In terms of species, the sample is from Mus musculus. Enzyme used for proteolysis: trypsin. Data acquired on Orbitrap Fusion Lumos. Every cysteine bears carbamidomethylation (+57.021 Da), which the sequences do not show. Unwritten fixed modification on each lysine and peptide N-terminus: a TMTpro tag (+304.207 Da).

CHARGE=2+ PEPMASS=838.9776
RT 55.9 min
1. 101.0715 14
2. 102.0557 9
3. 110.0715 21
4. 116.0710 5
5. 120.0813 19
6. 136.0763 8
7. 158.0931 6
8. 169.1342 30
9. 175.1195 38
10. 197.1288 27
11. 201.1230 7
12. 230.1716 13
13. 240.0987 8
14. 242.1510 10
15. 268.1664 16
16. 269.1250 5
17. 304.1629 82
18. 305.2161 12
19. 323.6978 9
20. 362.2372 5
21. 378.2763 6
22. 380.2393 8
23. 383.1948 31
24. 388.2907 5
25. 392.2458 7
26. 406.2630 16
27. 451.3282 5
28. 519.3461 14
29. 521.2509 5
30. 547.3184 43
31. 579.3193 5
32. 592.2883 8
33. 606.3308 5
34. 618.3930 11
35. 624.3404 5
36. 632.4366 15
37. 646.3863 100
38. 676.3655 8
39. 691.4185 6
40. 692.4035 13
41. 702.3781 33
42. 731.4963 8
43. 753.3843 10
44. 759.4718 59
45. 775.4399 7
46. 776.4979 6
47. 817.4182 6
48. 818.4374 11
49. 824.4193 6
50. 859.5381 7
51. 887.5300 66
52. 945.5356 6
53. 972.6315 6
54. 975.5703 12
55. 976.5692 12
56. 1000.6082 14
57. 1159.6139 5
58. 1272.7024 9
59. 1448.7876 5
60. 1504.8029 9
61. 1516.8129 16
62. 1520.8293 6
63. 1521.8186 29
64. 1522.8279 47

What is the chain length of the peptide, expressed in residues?
The peptide has 12 residues.

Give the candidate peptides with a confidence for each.
TLLVEDILGDER
Certainty: 0.99
Competing matches: none

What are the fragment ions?
304.1629 (y2) | 175.1195 (y1) | 702.3781 (y6) | 406.2630 (b1) | 632.4366 (b3) | 519.3461 (b2) | 305.2161 (tag ion) | 976.5692 (b6 iso1) | 975.5703 (b6) | 102.0557 (E immonium) | 731.4963 (b4) | 158.0931 (y1-NH3) | 817.4182 (y7)